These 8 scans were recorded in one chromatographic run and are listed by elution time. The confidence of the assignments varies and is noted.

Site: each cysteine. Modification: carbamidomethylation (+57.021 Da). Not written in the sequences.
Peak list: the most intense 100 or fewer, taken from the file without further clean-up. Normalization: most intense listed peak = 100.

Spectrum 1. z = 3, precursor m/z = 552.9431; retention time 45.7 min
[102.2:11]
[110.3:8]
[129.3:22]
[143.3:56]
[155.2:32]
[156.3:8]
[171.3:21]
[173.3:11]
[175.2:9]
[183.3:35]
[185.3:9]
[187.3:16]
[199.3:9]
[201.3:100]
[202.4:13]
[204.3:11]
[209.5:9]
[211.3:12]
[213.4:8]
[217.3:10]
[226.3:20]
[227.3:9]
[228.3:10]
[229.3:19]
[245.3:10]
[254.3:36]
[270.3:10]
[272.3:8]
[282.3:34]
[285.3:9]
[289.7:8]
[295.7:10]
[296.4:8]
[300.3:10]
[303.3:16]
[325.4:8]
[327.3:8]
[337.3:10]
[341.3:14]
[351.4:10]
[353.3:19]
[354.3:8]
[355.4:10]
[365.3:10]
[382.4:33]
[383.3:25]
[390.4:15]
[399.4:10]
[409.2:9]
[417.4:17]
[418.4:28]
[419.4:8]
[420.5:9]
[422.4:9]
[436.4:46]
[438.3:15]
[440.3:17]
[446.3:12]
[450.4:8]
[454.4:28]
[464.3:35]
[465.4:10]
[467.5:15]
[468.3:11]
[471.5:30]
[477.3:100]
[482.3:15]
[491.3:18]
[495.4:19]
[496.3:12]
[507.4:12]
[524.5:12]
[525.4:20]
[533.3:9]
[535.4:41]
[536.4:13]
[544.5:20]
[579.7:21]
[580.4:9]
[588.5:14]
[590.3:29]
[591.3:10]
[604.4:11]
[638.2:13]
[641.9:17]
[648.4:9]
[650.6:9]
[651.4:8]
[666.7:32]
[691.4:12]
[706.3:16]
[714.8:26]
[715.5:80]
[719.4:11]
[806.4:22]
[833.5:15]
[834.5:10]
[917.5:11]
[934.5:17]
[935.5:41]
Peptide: EVPGVQLTNEGDN(deam)RK, 99%
Chemical formula: C68H113N21O27 | Theoretical neutral mass: 1655.8115 Da | Matched intensity: 27% | Backbone bonds with an ion: 12 of 14
Peaks accounted for: 201.3 = a2, 477.3 = y13³⁺, 666.7 = y12²⁺, 590.3 = y5, 418.4 = y3, 229.3 = b2, 417.4 = y7²⁺, 934.5 = y8, 303.3 = y2, 833.5 = y7, 482.3 = b5, 588.5 = y10²⁺, 638.2 = y11²⁺, 524.5 = y9²⁺, 102.2 = a1, 719.4 = y6, 365.3 = b4-H2O, 834.5 = y7 13C, 591.3 = y5 13C, 533.3 = y4, 419.4 = y3 13C

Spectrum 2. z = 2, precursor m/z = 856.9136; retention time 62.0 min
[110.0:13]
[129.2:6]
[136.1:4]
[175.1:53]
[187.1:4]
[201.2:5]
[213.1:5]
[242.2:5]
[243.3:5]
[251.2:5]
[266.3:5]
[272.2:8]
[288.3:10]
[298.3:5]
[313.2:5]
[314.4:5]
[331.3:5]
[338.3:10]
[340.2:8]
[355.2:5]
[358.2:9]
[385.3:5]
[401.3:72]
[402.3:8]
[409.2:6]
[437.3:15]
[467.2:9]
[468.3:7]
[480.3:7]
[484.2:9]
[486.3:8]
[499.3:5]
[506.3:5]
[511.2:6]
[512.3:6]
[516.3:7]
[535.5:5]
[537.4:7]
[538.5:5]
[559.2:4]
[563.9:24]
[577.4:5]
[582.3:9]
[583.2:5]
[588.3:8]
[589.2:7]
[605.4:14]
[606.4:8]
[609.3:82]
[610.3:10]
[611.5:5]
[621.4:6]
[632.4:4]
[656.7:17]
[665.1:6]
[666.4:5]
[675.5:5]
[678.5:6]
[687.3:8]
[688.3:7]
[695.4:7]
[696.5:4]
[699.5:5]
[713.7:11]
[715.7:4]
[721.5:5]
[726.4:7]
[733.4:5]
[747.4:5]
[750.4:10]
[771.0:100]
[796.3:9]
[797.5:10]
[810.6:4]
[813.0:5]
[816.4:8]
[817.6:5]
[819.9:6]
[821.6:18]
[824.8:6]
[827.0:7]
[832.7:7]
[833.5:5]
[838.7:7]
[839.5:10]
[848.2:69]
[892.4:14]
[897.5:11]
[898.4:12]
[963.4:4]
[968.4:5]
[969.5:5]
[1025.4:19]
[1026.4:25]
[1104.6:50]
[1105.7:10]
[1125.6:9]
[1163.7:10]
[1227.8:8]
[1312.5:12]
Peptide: GDVISDGPEAPHDILR + a sodium ion in place of a proton (+21.982 Da) (site open), 90%
Peaks accounted for: 771.0 = y14²⁺, 609.3 = b6, 401.3 = y3, 848.2 = precursor-H2O²⁺, 175.1 = y1, 1104.6 = y10, 821.6 = y7, 892.4 = b9, 110.0 = imm. H, 1312.5 = b13, 288.3 = y2, 750.4 = y6, 610.3 = b6 13C, 1105.7 = y10 13C, 272.2 = b3, 402.3 = y3 13C, 516.3 = y4, 621.4 = y11²⁺, 499.3 = y4-NH3, 385.3 = b4, 733.4 = y6-NH3, 666.4 = b7, 963.4 = b10

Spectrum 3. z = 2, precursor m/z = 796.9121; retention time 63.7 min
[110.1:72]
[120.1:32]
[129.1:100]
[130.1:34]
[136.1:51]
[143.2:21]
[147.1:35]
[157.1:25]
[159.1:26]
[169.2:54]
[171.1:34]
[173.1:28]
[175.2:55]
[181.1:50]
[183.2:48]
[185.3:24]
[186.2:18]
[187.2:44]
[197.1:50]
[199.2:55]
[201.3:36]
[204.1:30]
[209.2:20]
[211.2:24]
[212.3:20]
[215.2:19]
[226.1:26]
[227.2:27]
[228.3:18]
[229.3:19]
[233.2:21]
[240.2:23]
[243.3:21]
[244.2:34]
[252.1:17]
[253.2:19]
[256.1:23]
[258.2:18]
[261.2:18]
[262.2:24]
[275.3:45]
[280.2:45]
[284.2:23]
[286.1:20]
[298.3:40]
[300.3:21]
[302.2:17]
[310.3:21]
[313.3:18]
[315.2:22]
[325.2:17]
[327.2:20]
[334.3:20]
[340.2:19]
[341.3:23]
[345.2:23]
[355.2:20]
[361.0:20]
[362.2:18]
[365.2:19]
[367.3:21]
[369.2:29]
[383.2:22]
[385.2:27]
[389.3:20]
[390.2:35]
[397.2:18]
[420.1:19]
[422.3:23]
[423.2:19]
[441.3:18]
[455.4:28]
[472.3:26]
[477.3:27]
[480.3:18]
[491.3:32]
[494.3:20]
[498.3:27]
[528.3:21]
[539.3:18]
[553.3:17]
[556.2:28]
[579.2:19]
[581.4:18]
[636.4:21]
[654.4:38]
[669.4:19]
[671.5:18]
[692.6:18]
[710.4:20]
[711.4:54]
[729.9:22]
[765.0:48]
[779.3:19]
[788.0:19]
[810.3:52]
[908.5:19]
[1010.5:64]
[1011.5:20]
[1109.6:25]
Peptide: ADVPTVSLVGYTN(deam)AGK, 98%
Chemical formula: C70H113N17O25 | Theoretical neutral mass: 1591.8094 Da | Matched intensity: 27% | Backbone bonds with an ion: 13 of 15
Peaks accounted for: 129.1 = y1-H2O, 1010.5 = y10, 711.4 = y7, 810.3 = y8, 136.1 = imm. Y, 275.3 = y3, 187.2 = b2, 654.4 = y6, 147.1 = y1, 390.2 = y4, 491.3 = y5, 204.1 = y2, 159.1 = a2, 1109.6 = y11, 383.2 = b4, 355.2 = a4, 1011.5 = y10 13C, 286.1 = b3, 788.0 = precursor-H2O²⁺, 365.2 = b4-H2O, 258.2 = a3 or y3-NH3

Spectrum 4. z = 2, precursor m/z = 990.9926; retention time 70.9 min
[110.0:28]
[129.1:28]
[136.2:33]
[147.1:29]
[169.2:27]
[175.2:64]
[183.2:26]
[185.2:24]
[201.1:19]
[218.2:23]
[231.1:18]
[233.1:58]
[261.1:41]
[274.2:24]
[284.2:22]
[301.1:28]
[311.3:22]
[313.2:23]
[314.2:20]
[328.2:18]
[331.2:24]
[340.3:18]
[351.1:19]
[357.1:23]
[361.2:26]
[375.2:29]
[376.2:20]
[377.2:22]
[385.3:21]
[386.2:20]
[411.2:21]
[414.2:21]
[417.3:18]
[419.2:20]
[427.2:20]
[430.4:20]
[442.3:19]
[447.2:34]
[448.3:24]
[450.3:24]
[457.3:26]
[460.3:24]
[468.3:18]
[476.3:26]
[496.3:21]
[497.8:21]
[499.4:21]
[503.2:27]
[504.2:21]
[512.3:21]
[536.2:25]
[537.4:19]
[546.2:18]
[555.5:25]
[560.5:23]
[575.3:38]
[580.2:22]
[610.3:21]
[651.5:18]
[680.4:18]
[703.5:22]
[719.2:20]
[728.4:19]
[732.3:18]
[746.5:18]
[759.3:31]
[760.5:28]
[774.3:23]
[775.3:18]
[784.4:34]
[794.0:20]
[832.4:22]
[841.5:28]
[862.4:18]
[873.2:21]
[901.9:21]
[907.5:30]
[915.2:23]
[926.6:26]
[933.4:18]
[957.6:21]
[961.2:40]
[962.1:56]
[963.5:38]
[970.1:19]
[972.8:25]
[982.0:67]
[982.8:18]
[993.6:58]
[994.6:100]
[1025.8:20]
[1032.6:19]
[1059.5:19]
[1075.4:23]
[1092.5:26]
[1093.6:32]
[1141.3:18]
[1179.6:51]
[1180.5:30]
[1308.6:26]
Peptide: M(ox)LNQGLQSVSFGQVN(deam)SVR, 98%
Chemical formula: C83H137N25O29S | Theoretical neutral mass: 1979.9735 Da | Matched intensity: 27% | Backbone bonds with an ion: 14 of 17
Peaks accounted for: 994.6 = y9, 982.0 = precursor-H2O²⁺, 175.2 = y1, 233.1 = a2, 261.1 = b2, 575.3 = y5, 784.4 = b7-NH3, 1093.6 = y10, 907.5 = y8, 375.2 = b3, 760.5 = y7, 503.2 = b4, 361.2 = y3, 476.3 = y4, 1308.6 = y12, 274.2 = y2, 357.1 = b3-H2O, 703.5 = y6, 497.8 = y9²⁺

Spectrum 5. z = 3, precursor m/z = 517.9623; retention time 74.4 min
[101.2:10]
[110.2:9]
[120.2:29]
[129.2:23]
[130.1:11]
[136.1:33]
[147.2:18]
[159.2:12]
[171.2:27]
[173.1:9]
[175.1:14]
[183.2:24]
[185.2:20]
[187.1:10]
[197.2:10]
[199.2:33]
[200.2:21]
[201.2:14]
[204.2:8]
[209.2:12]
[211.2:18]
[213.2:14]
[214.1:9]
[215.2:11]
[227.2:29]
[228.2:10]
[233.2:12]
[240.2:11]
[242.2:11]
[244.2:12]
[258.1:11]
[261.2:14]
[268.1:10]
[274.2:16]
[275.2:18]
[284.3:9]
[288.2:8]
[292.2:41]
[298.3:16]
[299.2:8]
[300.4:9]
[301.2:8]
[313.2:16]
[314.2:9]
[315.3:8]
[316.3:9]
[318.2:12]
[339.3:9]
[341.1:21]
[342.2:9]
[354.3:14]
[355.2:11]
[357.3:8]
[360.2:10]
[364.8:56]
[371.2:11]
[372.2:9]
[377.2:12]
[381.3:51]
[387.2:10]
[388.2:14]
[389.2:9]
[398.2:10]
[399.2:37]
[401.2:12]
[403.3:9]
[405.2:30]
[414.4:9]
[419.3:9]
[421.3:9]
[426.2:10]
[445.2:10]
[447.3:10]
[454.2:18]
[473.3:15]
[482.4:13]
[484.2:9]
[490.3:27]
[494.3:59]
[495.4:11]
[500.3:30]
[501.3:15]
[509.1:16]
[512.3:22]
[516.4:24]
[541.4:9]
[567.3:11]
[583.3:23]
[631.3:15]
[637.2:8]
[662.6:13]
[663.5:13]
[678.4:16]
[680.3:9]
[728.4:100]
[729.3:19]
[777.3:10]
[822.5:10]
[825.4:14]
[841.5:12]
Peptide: (ac)-LAATIAQLPDQIGAK, 90%
Chemical formula: C69H118N18O22 | Theoretical neutral mass: 1550.8668 Da | Matched intensity: 36% | Backbone bonds with an ion: 11 of 14
Peaks accounted for: 728.4 = y7, 494.3 = b5-H2O, 364.8 = y7²⁺, 381.3 = b4-H2O, 292.2 = b6²⁺, 399.2 = b4, 199.2 = a2, 227.2 = b2, 583.3 = b6, 512.3 = b5, 729.3 = y7 13C, 147.2 = y1, 275.2 = y3, 298.3 = b3, 631.3 = y6, 388.2 = y4, 841.5 = y8, 371.2 = y4-NH3 or a4, 495.4 = b5-H2O 13C, 421.3 = y8²⁺

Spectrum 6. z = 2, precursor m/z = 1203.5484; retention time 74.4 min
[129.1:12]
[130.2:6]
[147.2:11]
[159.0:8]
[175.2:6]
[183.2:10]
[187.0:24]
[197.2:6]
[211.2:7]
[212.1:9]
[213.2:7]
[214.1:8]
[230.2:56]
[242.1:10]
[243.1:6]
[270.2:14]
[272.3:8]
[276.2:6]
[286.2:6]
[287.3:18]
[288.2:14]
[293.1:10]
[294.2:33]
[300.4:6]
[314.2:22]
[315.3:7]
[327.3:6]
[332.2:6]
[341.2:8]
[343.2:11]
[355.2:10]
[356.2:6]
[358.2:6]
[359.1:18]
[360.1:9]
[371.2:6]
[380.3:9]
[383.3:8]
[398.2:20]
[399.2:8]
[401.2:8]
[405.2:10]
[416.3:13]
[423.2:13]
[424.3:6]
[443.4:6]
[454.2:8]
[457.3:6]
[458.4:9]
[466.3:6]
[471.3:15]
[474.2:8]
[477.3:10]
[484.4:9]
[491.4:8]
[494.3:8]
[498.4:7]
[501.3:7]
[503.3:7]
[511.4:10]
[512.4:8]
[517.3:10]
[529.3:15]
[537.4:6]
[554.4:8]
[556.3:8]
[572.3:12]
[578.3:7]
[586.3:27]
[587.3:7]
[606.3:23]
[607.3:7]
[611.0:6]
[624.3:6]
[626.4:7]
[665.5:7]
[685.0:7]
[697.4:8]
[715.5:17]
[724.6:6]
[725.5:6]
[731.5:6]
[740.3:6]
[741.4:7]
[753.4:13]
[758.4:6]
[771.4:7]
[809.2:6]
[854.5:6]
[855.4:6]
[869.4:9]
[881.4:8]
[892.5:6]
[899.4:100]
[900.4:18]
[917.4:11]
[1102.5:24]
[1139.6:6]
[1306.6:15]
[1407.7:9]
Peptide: GETQINDQLTGFGQW(ox)EYEFK, 75%
Peaks accounted for: 899.4 = y6-H2O, 294.2 = y2, 586.3 = y4, 187.0 = b2, 1102.5 = y8, 398.2 = b4-H2O, 715.5 = y5, 1306.6 = y10, 529.3 = b5, 270.2 = b3-H2O, 288.2 = b3, 416.3 = b4, 423.2 = y3, 129.1 = y1-H2O, 147.2 = y1, 917.4 = y6, 405.2 = y3-H2O, 869.4 = b8-NH3, 1407.7 = y11, 697.4 = y5-H2O, 159.0 = a2, 626.4 = b6-NH3, 501.3 = a5, 741.4 = b7-NH3, 587.3 = y4 13C, 1139.6 = b11-H2O, 740.3 = b7-H2O, 758.4 = b7, 276.2 = y2-H2O

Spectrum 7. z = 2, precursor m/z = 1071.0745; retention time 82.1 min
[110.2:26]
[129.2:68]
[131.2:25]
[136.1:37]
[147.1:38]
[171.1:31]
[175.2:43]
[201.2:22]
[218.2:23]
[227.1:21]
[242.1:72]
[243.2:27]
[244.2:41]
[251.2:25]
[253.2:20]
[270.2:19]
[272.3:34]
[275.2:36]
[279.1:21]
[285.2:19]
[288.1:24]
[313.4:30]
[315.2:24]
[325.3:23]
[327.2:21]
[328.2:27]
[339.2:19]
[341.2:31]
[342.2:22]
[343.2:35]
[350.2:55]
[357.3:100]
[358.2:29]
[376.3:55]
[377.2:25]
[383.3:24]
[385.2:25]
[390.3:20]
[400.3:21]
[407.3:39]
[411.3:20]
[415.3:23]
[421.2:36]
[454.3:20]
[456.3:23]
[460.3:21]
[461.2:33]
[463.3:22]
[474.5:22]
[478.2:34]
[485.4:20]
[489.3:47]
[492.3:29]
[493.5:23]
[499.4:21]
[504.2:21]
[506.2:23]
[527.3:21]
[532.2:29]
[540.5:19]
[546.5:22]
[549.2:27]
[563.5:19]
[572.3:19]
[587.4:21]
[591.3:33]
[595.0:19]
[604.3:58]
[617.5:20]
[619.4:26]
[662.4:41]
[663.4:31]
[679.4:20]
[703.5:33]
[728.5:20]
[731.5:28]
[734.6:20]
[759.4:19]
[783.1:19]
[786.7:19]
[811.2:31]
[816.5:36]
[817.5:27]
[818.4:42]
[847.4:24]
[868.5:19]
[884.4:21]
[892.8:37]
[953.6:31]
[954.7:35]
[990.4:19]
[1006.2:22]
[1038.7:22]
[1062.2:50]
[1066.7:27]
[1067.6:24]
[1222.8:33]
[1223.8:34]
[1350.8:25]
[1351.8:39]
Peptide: LQDYAAQGAGVLHLVDLTGAK at M+1, 99%
Chemical formula: C95H154N26O30 | Theoretical neutral mass: 2139.1324 Da | Matched intensity: 32% | Backbone bonds with an ion: 18 of 20
Peaks accounted for: 357.3 = b3, 242.1 = b2, 604.3 = y6, 376.3 = y4, 489.3 = y5, 662.4 = b6, 147.1 = y1, 136.1 = imm. Y, 892.8 = y18²⁺, 275.2 = y3, 816.5 = y8, 1222.8 = y12, 591.3 = b5, 703.5 = y7, 953.6 = y9, 811.2 = y17²⁺, 492.3 = a4, 358.2 = b3 13C, 1066.7 = y10, 110.2 = imm. H, 1350.8 = y14, 847.4 = b8, 218.2 = y2, 201.2 = y2-NH3, 339.2 = b3-H2O

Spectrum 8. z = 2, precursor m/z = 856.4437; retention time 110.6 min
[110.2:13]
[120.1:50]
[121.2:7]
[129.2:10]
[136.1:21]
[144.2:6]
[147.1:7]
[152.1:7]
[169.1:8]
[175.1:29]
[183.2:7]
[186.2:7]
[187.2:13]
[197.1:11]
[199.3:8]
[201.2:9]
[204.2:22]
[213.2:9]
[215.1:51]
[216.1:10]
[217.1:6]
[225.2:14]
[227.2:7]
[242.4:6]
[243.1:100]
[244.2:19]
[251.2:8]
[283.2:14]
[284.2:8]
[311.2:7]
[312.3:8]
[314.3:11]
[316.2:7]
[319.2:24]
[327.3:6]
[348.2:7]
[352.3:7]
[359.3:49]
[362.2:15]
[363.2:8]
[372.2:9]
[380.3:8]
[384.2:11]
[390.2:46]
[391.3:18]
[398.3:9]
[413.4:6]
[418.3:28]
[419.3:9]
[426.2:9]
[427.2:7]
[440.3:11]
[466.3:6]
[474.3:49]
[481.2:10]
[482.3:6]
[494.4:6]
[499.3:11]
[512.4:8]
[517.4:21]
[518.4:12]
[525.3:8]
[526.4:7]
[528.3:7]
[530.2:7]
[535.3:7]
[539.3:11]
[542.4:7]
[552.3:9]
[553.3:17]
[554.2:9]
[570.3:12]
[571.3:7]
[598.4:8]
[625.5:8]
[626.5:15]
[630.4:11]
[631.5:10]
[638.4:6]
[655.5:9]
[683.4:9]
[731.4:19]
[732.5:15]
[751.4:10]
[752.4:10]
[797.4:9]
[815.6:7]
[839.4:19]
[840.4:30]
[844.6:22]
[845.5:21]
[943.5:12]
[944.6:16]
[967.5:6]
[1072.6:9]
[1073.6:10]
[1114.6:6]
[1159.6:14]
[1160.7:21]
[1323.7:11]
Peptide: (ac)-AEFYSEVLTLVVDGK, 70%; alternatively (ac)-AEFYSEVLTIVVDGK, 20%
I/L variants: identical fragment masses.
Peaks accounted for for the first candidate: 243.1 = b2, 215.1 = a2, 120.1 = imm. F, 390.2 = b3, 840.4 = a7, 418.3 = y4, 319.2 = y3, 844.6 = y8, 204.2 = y2, 136.1 = imm. Y, 517.4 = y5, 731.4 = y7, 553.3 = b4, 362.2 = a3, 225.2 = b2-H2O, 1159.6 = y11, 187.2 = y2-NH3, 943.5 = y9, 630.4 = y6, 499.3 = y5-H2O, 751.4 = b6-H2O, 129.2 = y1-H2O, 419.3 = y4 13C, 372.2 = b3-H2O, 1072.6 = y10, 525.3 = a4, 147.1 = y1, 535.3 = b4-H2O, 186.2 = y2-H2O

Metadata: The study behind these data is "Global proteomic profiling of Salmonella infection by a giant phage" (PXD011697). The sample: organism: Salmonella enterica serovar Typhimurium; material: cells; medium: M9CA medium with glucose. Enzyme used for proteolysis: trypsin. Source instrument: Orbitrap Fusion Lumos. Fragment tolerance: 0.5 m/z.